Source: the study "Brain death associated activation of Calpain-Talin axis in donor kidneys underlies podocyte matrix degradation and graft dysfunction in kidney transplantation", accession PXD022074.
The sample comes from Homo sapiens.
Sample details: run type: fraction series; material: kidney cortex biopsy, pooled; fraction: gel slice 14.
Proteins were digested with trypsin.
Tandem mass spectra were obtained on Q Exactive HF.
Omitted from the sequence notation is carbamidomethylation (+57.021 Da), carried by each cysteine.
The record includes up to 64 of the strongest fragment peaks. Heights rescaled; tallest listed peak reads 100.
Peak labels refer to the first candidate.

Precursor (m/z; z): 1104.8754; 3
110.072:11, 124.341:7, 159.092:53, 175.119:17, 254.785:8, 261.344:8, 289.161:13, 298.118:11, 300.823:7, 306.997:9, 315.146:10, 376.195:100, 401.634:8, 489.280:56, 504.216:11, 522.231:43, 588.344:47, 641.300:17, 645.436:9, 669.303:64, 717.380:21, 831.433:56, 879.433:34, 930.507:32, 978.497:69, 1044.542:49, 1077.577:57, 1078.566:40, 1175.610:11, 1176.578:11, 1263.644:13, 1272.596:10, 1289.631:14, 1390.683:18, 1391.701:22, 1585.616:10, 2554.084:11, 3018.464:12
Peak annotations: 175.119 = y1 +R; 289.161 = y2 +N; 376.195 = y3 +S; 489.280 = y4 +I; 588.344 = y5 +V; 717.380 = y6 +E; 831.433 = y7 +N; 930.507 = y8 +V; 1044.542 = y9 +N; 1289.631 = y11 +NM; 1390.683 = y12 +T; 522.231 = b4; 669.303 = b5 +F; 879.433 = b7 +PL; 978.497 = b8 +V; 1077.577 = b9 +V; 1263.644 = b10 +W; 1391.701 = b11 +Q; 1272.596 = y11-NH3; 504.216 = b4-H2O; 315.146 = WQ internal; 110.072 = Imm-H; 159.092 = Imm-W
Call: (+42.01)-LNDHFPLVVWQTGSGTQTNMNVNEVISNR
Match probability: 80%
Measured neutral mass: 3311.604 Da